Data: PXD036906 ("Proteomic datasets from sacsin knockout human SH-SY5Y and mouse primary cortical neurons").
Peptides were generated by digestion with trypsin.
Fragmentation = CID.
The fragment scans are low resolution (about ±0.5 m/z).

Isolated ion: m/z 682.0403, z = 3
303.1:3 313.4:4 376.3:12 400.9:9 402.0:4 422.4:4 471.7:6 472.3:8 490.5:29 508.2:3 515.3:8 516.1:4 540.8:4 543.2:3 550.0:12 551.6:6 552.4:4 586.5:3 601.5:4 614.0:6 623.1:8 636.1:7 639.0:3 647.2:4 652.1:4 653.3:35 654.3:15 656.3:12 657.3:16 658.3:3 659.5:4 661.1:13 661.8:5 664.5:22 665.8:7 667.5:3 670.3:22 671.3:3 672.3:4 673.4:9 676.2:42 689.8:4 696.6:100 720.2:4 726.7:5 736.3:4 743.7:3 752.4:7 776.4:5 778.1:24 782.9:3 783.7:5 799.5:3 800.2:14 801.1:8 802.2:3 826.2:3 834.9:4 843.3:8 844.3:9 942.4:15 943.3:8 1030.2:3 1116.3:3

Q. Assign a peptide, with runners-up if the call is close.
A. [TMT6plex]-WGLAWVSSQFYNK[TMT6plex]
Match probability: 99%

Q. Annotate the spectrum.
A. {"376.3": "y1", "400.9": "y4++", "471.7": "b6++", "508.2": "y6++", "515.3": "b7++", "550.0": "b8-H2O++", "586.5": "b3", "623.1": "b9++", "653.3": "y3", "654.3": "y3 M+1", "657.3": "b4", "658.3": "b4 M+1", "676.2": "prec-H2O+++", "696.6": "b10++", "778.1": "b11++", "800.2": "y4", "801.1": "y4 M+1", "834.9": "b12++", "843.3": "b5", "942.4": "b6", "943.3": "b6 M+1"}

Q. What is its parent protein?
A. Beclin-1 (Becn1, O88597), residues 436 to 448.

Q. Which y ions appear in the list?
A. y1, y3, y4 and y6.

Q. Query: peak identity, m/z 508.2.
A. The peak at m/z 508.2 is the ion y6++, which here means the last 6 residues (SQFYNK), charge 2+.